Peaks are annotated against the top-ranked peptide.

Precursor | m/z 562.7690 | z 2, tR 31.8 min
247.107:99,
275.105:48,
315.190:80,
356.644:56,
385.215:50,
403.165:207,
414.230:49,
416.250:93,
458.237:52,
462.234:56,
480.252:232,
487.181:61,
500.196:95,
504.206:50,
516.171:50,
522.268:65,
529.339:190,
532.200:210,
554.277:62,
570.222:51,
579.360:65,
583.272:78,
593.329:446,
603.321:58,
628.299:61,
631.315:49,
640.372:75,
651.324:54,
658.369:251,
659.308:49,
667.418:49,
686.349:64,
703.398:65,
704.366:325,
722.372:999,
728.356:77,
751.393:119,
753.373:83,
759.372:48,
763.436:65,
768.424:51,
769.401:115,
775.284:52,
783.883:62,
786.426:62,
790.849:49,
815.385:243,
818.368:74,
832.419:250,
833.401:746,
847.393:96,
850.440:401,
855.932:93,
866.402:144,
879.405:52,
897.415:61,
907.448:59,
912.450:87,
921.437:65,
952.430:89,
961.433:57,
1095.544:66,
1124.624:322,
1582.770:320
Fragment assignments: {"480.252": "y4", "593.329": "y5 +L", "722.372": "y6 +E", "850.440": "y7 +Q", "275.105": "b2 +[-18.0106]-EY", "403.165": "b3 +Q", "532.200": "b4 +E", "416.250": "y4-CH4SO", "462.234": "y4-H2O", "529.339": "y5-CH4SO", "704.366": "y6-H2O", "832.419": "y7-H2O", "833.401": "y7-NH3", "247.107": "a2"}
Peptide call: [-18.0106]-EYQELM[+15.9949]SVK - uncertain
Measured neutral mass: 1123.523 Da

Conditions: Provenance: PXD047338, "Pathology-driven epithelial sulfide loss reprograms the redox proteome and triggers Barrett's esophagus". Species: Homo sapiens. Sample details: material: esophageal biopsy. The protease used was trypsin. For these measurements the instrument was timsTOF Pro 2.